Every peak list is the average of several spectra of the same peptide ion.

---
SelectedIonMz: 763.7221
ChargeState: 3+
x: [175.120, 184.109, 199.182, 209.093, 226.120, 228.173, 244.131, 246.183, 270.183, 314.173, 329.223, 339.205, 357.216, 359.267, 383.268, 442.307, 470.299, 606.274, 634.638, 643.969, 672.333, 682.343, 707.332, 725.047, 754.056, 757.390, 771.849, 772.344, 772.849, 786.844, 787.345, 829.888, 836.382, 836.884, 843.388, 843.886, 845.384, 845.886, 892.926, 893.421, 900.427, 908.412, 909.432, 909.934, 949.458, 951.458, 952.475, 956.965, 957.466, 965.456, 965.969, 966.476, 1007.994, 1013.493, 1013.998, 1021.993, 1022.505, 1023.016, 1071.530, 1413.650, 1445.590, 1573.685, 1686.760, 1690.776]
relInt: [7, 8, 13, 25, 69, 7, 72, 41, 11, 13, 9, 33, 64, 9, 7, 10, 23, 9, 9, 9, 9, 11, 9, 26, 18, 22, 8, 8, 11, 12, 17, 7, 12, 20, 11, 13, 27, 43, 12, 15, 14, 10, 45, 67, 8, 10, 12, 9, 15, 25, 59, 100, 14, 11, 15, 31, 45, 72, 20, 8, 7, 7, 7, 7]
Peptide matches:
1. DKIIKFEGCYHGHADCLLVK - very likely, 90%
Mods: none | Calculated mass: 2288.1446 Da | Share of listed intensity explained: 58% | From protein: Glutamate-1-semialdehyde 2,1-aminomutase (hemL, P23893) | Position in protein: 133-152 | Taxon: Escherichia coli | Residues the ladder does not order: D1-K2, K5-F6, E7-C16, V19-K20
Ions assigned:
246.18  y(2)
359.27  y(3)
772.85  y(14)^2
244.13  b(2)
357.22  b(3)
470.30  b(4)
909.43  b(16)^2
965.97  b(17)^2
1022.51  b(18)^2
228.17  y(4)-17^2
226.12  b(2)-18
339.21  b(3)-18
900.43  b(16)-18^2
956.97  b(17)-18^2
957.47  b(17)-17^2
1013.49  b(18)-18^2
1014.00  b(18)-17^2
329.22  a(3)
442.31  a(4)
909.93  b(16)^2+i
966.48  b(17)^2+i
1023.02  b(18)^2+i

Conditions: The sample was prepared from Escherichia coli. Acquired with HCD fragmentation.